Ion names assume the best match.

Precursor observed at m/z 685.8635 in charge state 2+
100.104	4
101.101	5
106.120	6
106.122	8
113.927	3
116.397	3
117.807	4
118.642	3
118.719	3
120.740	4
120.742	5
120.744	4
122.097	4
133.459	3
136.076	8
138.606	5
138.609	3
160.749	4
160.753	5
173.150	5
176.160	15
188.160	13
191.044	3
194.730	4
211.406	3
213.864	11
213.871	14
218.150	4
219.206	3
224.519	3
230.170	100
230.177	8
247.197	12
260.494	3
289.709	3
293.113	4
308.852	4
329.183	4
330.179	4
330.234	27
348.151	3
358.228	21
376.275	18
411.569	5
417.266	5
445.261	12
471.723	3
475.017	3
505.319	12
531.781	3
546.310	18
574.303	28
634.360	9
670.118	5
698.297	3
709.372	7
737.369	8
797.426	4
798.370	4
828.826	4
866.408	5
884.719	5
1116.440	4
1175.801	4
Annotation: {"y1 +K[TMT6plex]": 376.28, "y2 +E": 505.32, "y3 +E": 634.36, "y4 +Y": 797.43, "b1 +[TMT6plex]-Q": 358.23, "b2 +S": 445.26, "b3 +E": 574.30, "b4 +Y": 737.37, "b5 +E": 866.41, "a1": 330.23, "a2": 417.27, "a3": 546.31, "a4": 709.37, "Imm-Y": 136.08, "intact tag": 230.17}
Best candidate: [TMT6plex]-QSEYEEK[TMT6plex], probability 0.99
PTMs: a TMT 6/10/11-plex tag on the N-terminus and a TMT 6/10/11-plex tag on K7
Molecular formula: C54[13C]8H97N11[15N]2O21
Calculated mass: 1369.7131 Da
Precursor mass error: -0.5 ppm
Matched intensity: 53%
Backbone bonds with an ion: 6 of 6
Stretches of unproven order: none

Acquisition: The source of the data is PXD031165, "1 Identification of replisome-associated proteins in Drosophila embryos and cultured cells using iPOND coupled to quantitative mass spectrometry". This sample is of Drosophila melanogaster origin. The sample: material: whole embryos; time: 3-5 h after egg laying (post-MZT); extract: iPOND streptavidin pull-down of EdU-labelled nascent chromatin; multiplexed conditions: EdU pulse and thymidine chase replicates. Proteolysis: trypsin. Dissociation method: HCD.